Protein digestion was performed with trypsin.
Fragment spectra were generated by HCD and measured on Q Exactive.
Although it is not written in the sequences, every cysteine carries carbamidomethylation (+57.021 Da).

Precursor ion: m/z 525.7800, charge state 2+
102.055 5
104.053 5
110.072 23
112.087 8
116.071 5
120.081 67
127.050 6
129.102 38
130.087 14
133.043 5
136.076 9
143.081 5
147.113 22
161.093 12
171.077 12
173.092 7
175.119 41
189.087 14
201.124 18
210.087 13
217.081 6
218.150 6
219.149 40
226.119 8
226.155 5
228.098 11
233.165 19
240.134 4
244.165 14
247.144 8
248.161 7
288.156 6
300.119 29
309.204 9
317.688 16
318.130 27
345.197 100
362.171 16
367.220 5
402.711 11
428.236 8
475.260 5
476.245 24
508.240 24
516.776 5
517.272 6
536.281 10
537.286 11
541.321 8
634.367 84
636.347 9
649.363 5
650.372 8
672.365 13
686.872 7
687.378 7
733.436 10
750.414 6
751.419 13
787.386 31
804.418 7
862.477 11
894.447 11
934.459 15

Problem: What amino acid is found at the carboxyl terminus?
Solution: R = arginine.

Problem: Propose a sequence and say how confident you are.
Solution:
* TSEVPFSKR (0.98)

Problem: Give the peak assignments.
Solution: 102.055 immonium E, 112.087 immonium R-NH3, 120.081 immonium F, 161.093 a2+, 171.077 b2-H2O+, 175.119 y1+, 189.087 b2+, 300.119 b3-H2O+, 317.688 y5++, 318.130 b3+, 367.220 y6++, 475.260 y8++, 516.776 prec-H2O++, 517.272 prec-NH3++, 634.367 y5+, 733.436 y6+, 862.477 y7+

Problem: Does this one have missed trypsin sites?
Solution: 1 skipped, after K8.

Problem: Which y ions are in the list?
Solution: y1, y5, y6, y7 and y8.

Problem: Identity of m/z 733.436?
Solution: The peak at m/z 733.436 comes from y6+, that is, the last 6 residues (VPFSKR), charge 1+.

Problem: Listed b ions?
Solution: b2 and b3.